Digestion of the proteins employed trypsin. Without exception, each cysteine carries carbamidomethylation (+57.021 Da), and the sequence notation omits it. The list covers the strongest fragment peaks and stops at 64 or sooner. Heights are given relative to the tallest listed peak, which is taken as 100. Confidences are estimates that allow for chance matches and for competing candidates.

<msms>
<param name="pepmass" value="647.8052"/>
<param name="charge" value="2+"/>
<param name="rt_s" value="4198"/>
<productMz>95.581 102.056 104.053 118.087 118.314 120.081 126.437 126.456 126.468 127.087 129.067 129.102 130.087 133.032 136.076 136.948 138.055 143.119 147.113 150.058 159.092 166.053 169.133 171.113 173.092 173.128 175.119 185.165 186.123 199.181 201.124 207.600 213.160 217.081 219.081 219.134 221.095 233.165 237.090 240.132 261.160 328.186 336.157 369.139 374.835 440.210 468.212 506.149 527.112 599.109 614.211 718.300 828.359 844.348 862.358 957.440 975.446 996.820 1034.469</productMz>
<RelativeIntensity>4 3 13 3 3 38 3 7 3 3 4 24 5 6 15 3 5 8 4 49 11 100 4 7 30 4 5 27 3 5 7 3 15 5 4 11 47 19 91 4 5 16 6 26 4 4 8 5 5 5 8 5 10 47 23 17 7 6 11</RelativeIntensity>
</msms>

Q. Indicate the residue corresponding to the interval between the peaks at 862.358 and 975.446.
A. Between the peaks lies a gap of 113.088, matching leucine or isoleucine (L/I), for which the residue mass is 113.084.

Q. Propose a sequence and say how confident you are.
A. {"VLDM(ox)QDGSIVAM": "99%"}

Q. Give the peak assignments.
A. 150.058 (y1), 221.095 (y2), 213.160 (b2), 328.186 (b3), 718.300 (b6), 862.358 (b8), 975.446 (b9), 844.348 (b8-18), 957.440 (b9-18), 185.165 (a2), 104.053 (imm. M)

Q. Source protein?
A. Translation elongation factor IF5A C-terminal domain-containing protein (SMACR_01601, A0A8S8ZZ67), residues 108 to 119.

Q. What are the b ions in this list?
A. b2, b3, b6, b8 and b9.